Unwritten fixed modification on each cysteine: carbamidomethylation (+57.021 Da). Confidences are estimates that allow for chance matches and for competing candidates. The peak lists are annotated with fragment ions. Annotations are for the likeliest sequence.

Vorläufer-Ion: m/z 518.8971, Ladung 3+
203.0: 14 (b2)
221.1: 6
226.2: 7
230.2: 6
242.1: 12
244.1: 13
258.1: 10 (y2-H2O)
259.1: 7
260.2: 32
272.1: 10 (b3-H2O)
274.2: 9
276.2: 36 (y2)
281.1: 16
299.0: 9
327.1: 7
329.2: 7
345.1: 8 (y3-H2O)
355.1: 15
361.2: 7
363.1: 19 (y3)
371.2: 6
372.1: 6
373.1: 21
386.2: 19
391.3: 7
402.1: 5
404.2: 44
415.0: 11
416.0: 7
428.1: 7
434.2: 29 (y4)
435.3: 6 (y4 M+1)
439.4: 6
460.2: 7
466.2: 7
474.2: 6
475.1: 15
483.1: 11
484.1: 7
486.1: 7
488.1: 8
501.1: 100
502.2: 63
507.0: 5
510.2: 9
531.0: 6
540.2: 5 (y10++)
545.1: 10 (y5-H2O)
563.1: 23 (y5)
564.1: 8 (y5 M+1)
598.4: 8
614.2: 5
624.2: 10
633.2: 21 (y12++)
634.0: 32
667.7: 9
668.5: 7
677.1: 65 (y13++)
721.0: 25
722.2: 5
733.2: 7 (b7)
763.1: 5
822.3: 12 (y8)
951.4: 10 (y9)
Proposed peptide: DSSADKETSAEASEK [almost certain]
Theoretical neutral mass: 1553.6693 Da
Error: +0.1 ppm
Cleavages seen: 9 of 14
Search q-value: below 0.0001
Neutral mass: 1553.669 Da
Order taken from the database: D1-S2, A4-D5, T8-A10, E14-K15

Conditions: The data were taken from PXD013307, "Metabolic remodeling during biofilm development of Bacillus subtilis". The sample under study is from Bacillus subtilis subsp. subtilis NCIB 3610 = ATCC 6051 = DSM 10. Recorded for this sample: strain: NCIB 3610; material: pellicle biofilm cells; time: 28 h. Proteins were digested with trypsin. Fragmentation technique: HCD. Expect fragment mass errors of up to 0.5 m/z.